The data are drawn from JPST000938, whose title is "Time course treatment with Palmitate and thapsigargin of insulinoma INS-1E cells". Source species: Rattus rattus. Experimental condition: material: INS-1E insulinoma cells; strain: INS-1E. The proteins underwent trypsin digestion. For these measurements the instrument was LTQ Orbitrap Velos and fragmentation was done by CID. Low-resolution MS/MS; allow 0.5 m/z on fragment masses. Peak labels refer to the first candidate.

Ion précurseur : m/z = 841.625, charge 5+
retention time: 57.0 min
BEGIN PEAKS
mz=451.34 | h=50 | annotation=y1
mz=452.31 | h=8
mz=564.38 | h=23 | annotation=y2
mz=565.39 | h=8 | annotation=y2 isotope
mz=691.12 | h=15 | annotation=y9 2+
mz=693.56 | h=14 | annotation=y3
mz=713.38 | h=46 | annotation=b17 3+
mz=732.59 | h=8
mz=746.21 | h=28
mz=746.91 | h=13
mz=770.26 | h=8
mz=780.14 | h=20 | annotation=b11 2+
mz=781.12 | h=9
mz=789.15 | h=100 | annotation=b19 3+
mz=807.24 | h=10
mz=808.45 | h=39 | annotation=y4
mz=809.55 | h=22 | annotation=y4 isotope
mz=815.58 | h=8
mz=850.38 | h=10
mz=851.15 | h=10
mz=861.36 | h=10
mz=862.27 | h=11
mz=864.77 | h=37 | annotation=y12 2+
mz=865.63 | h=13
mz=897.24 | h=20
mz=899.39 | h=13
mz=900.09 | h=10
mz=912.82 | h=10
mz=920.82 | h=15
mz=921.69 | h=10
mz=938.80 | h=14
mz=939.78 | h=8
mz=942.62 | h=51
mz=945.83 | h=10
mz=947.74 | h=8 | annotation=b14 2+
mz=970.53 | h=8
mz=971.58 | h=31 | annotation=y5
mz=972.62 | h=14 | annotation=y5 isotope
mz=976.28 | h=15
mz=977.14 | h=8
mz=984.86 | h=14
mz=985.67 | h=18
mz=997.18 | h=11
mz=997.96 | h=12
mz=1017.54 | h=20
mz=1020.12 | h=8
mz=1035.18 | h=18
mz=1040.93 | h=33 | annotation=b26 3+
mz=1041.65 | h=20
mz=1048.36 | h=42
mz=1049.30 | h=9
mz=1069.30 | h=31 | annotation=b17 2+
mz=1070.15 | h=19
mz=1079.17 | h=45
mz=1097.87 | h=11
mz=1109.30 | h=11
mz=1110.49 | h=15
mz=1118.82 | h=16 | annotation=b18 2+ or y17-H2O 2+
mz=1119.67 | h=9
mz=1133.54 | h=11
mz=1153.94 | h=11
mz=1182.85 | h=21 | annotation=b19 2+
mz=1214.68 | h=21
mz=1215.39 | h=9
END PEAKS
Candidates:
* (+304.21)-FFLHGDHDGEVYATGGEVQIAM(+15.99)EPQALYDEIK(+304.21) - 0.90
Modifications: an iTRAQ 8-plex tag on the N-terminus, oxidation on M22 and an iTRAQ 8-plex tag on K32
Chemical formula: C175[13C]14H283N45[15N]2O59S
Calculated monoisotopic mass: 4203.0720 Da
Explained intensity: 44%
Precursor neutral mass: 4203.089 Da
Residues whose order the peaks leave open: F1-V11, Y12-T14, G15-E17, V18-Q19, A21-E23, P24-A26